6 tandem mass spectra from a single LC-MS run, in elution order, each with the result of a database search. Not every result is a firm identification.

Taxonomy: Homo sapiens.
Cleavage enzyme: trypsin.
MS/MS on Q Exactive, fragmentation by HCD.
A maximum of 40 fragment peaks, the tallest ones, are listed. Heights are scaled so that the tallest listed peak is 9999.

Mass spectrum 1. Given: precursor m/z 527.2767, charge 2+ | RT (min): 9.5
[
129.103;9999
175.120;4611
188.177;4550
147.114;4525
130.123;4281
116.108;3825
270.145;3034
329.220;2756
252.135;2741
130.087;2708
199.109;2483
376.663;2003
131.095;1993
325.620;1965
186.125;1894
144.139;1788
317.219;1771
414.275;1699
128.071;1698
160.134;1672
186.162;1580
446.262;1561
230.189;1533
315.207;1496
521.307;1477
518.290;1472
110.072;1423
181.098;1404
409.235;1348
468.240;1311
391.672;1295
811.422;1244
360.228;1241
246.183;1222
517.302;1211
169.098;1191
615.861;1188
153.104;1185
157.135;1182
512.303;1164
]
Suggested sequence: no confident match

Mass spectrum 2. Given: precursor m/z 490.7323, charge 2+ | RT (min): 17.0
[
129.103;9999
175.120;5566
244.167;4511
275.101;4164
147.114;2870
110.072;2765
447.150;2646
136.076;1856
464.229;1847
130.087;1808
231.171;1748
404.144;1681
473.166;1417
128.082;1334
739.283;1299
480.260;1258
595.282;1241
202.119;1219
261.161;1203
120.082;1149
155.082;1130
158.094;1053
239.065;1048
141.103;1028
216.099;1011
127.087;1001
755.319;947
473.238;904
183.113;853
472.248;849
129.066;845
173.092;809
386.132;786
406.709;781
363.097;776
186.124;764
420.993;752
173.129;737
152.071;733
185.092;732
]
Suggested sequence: no peptide assigned

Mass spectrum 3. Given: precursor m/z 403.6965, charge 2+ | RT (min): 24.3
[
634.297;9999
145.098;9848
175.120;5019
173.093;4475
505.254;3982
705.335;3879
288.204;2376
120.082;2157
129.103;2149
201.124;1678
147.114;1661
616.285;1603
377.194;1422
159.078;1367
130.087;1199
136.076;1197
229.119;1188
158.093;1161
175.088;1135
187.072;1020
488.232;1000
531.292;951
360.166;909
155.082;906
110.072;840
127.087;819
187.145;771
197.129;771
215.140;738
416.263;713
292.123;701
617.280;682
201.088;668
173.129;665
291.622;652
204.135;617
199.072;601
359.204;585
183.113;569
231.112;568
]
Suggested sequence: TASADWR - 20% / TASWEGR - 5% / other - 75%
The evidence is split between these peptides.
Marked peaks (first sequence):
[
634.297;9999 y5
145.098;9848 a2
175.120;5019 y1
173.093;4475 b2
505.254;3982 ?
705.335;3879 y6
288.204;2376 ?
120.082;2157 ?
129.103;2149 ?
201.124;1678 ?
147.114;1661 ?
616.285;1603 y5-H2O
377.194;1422 ?
159.078;1367 int(AS)
130.087;1199 ?
136.076;1197 ?
229.119;1188 ?
158.093;1161 y1-NH3
175.088;1135 ?
187.072;1020 int(AD)
488.232;1000 ?
531.292;951 ?
360.166;909 ?
155.082;906 b2-H2O
110.072;840 ?
127.087;819 ?
187.145;771 ?
197.129;771 ?
215.140;738 ?
416.263;713 ?
292.123;701 ?
617.280;682 y5-NH3
201.088;668 ?
173.129;665 ?
291.622;652 ?
204.135;617 ?
199.072;601 ?
359.204;585 ?
183.113;569 ?
231.112;568 ?
]

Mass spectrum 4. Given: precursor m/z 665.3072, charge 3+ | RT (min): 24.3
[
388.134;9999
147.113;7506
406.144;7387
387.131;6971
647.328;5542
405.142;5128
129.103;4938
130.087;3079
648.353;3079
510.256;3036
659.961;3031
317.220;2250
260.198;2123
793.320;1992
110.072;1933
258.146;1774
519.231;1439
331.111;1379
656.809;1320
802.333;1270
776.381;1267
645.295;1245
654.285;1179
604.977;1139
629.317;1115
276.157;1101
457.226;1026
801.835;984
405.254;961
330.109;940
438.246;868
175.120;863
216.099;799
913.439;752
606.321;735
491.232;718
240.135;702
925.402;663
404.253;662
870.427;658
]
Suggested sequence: unknown

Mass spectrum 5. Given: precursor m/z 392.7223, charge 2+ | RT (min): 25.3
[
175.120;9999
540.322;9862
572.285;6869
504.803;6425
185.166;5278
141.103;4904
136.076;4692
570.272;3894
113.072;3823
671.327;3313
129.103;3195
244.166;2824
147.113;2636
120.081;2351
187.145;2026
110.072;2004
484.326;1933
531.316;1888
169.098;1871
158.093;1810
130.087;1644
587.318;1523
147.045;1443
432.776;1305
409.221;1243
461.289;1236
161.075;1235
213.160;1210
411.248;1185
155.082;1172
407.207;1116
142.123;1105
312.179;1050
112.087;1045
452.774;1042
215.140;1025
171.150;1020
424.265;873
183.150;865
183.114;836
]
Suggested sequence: unidentified

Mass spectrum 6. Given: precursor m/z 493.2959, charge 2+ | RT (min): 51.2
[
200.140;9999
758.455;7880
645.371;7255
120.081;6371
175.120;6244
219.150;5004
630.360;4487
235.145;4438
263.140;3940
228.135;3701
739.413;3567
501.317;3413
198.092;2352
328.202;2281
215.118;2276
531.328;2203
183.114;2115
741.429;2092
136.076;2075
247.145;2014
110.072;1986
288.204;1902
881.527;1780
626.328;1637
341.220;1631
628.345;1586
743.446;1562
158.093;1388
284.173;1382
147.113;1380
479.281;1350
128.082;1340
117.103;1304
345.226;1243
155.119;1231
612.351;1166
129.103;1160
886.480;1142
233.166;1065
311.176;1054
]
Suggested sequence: NLLNSVIGR - 85% / other - 15%
Calculated monoisotopic mass: 984.5716 Da
Marked peaks:
[
200.140;9999 a2
758.455;7880 y7
645.371;7255 y6
120.081;6371 ?
175.120;6244 y1
219.150;5004 ?
630.360;4487 ?
235.145;4438 ?
263.140;3940 ?
228.135;3701 b2
739.413;3567 ?
501.317;3413 ?
198.092;2352 ?
328.202;2281 y3-NH3
215.118;2276 ?
531.328;2203 y5
183.114;2115 ?
741.429;2092 y7-NH3
136.076;2075 ?
247.145;2014 ?
110.072;1986 ?
288.204;1902 ?
881.527;1780 ?
626.328;1637 ?
341.220;1631 b3
628.345;1586 y6-NH3
743.446;1562 ?
158.093;1388 y1-NH3
284.173;1382 ?
147.113;1380 ?
479.281;1350 ?
128.082;1340 ?
117.103;1304 ?
345.226;1243 y3
155.119;1231 ?
612.351;1166 ?
129.103;1160 ?
886.480;1142 ?
233.166;1065 ?
311.176;1054 ?
]